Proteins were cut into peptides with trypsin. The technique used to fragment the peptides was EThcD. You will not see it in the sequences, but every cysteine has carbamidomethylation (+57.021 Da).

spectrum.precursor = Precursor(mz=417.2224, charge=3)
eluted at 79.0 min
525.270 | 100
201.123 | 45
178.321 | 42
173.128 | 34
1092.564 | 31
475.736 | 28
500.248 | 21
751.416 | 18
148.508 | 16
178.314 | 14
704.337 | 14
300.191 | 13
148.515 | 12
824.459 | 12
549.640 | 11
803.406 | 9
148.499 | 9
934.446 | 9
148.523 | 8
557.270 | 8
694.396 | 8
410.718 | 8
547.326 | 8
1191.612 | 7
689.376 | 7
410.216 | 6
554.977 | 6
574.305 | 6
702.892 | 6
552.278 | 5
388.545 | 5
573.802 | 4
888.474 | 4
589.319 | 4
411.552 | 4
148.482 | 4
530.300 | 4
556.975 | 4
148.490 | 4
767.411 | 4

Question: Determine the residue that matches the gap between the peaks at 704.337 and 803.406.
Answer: Subtraction gives 99.069, which matches the residue mass of valine (V) (99.068).

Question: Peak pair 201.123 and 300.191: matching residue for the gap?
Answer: The residue mass of valine (V) is 99.068, which matches the gap of 99.068.

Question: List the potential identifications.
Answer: SLVMVFGHGFR (confidence 0.99)

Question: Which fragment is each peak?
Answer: [(410.216, "y7^2"), (475.736, "y8^2"), (525.270, "y9^2"), (500.248, "z4"), (557.270, "z5"), (704.337, "z6"), (803.406, "z7"), (934.446, "z8"), (573.802, "z10^2"), (201.123, "b2"), (300.191, "b3"), (530.300, "b5"), (547.326, "c5"), (694.396, "c6"), (751.416, "c7"), (888.474, "c8"), (1092.564, "c10"), (173.128, "a2"), (574.305, "z10^2+i")]

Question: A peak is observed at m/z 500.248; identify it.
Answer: Peak m/z 500.248 -> z4: the last 4 residues (HGFR), charge 1+.